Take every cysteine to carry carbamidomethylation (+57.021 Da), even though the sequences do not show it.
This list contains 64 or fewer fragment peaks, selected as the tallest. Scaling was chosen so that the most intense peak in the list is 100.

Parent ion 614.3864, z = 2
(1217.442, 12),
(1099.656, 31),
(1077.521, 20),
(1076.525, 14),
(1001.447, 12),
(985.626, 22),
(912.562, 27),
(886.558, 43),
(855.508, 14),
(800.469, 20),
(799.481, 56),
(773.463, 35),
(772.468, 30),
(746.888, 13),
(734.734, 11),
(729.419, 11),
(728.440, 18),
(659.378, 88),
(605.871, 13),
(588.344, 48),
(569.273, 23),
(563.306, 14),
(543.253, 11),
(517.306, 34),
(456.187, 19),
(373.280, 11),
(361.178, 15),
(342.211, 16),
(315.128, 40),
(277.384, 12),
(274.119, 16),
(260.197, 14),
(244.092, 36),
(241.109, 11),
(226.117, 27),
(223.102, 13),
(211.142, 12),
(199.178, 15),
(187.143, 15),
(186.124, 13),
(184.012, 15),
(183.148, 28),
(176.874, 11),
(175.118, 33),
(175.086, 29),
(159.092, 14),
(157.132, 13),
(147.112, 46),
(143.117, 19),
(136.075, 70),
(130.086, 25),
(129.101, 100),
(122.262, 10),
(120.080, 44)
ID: KNVLSALEIIK
Reliability: 99%
Chemical formula: C56H102N14O16
Error: -1.3 ppm
Explained intensity: 28%
Cleavages seen: 7 of 10
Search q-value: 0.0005
Protein: Small ribosomal subunit protein uS7m (mrps-7, Q95Q11)
Organism: Caenorhabditis elegans
Residues the ladder does not order: S5-E8
Annotated peaks:
129.101 y(1)-H2O
130.086 y(1)-NH3
147.112 y(1)
226.117 b(2)-NH3
260.197 y(2)
342.211 b(3)
373.280 y(3)
605.871 parent-NH3(2+)
773.463 y(7)
886.558 y(8)
985.626 y(9)
1099.656 y(10)

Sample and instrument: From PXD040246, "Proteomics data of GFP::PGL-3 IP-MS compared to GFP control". Species of origin: Caenorhabditis elegans. Sample details: material: embryos; treatment: heat stress (26 °C); extract: GFP-Trap immunoprecipitation. Peptides were produced with trypsin as the protease. How were the spectra acquired? On Orbitrap Exploris 480, using HCD.